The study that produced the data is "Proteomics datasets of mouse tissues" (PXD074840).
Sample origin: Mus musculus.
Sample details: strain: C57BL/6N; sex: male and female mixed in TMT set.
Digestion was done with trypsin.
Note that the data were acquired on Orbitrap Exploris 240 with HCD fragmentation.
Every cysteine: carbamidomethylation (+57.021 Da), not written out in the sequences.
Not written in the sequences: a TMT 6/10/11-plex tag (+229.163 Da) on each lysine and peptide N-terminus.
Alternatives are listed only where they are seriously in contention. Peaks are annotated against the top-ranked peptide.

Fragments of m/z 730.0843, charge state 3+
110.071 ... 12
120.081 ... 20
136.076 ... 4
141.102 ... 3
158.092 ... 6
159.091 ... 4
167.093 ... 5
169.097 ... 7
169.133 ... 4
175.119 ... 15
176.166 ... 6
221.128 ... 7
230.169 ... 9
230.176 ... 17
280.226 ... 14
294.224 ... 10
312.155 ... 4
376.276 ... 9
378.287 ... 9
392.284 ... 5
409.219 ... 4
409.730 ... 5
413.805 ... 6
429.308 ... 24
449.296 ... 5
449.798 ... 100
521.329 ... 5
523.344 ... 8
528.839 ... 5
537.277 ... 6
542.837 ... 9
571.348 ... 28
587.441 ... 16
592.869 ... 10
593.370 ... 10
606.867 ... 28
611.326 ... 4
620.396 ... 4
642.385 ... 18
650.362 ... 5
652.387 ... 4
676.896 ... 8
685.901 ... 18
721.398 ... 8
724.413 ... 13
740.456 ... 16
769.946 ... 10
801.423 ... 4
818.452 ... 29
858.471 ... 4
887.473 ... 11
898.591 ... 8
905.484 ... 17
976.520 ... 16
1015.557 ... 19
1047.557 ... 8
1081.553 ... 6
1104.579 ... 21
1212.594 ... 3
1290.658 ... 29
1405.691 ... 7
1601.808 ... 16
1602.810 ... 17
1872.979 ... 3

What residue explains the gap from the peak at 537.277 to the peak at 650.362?
With a residue mass of 113.084, leucine or isoleucine (L/I) matches the gap of 113.085.

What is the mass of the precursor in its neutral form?
2187.231 Da, from (m/z − 1.00728) × 3.

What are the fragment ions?
120.08 [immonium F]; 141.10 [internal PA-CO]; 158.09 [y1-NH3+]; 159.09 [immonium W]; 169.10 [internal PA]; 175.12 [y1+]; 230.17 [intact tag]; 312.16 [internal PVD]; 392.28 [b3++]; 409.22 [y3+]; 409.73 [y7++]; 449.80 [b4++]; 537.28 [y4+]; 542.84 [b5++]; 571.35 [b6++]; 606.87 [b7++]; 642.39 [b8++]; 650.36 [y5+]; 676.90 [b9-H2O++]; 685.90 [b9++]; 721.40 [y6+]; 724.41 [precursor-NH3+++]; 769.95 [b11++]; 818.45 [y7+]; 887.47 [y8-H2O+]; 905.48 [y8+]; 976.52 [y9+]; 1047.56 [y10+]; 1104.58 [y11+]; 1290.66 [y12+]; 1405.69 [y13+]; 1601.81 [y15+]; 1602.81 [y15+ iso1]

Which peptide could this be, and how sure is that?
KPVDWGAASPAIQSFR 99%

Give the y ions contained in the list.
y1, y3, y4, y5, y6, y7, y8, y9, y10, y11, y12, y13 and y15.

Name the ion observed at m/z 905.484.
m/z 905.484 is identified as y8+, representing the last 8 residues (SPAIQSFR), charge 1+.